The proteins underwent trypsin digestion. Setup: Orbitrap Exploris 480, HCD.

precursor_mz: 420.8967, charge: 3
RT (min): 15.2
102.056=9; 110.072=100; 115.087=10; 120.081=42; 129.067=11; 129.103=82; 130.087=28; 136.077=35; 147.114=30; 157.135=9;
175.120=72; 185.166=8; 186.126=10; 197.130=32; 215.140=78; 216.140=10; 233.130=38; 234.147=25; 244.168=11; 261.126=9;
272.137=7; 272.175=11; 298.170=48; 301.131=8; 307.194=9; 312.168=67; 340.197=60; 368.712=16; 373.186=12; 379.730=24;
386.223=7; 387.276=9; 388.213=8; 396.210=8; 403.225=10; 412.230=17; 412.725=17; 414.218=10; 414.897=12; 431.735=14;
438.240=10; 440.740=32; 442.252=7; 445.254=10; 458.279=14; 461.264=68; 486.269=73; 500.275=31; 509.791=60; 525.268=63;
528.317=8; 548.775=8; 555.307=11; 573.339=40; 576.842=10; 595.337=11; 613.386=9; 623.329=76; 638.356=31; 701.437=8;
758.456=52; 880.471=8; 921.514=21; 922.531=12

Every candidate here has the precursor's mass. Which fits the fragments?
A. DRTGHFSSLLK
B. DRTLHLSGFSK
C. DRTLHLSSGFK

The answer is B.

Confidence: very high
What each peak is: {"110.072": "imm H", "120.081": "imm F", "129.103": "y1-H2O", "130.087": "y1-NH3", "147.114": "y1", "197.130": "internal TL-H2O", "215.140": "internal TL", "234.147": "y2", "272.137": "b2", "312.168": "b5++", "368.712": "b6++", "373.186": "b3", "388.213": "y7++", "403.225": "b7-H2O++", "412.230": "b7++", "414.897": "p-H2O+++", "431.735": "b8-H2O++", "438.240": "y4", "440.740": "b8++", "458.279": "a4", "486.269": "b4", "525.268": "y5", "573.339": "y10++", "595.337": "a5", "623.329": "b5", "638.356": "y6", "880.471": "b8"}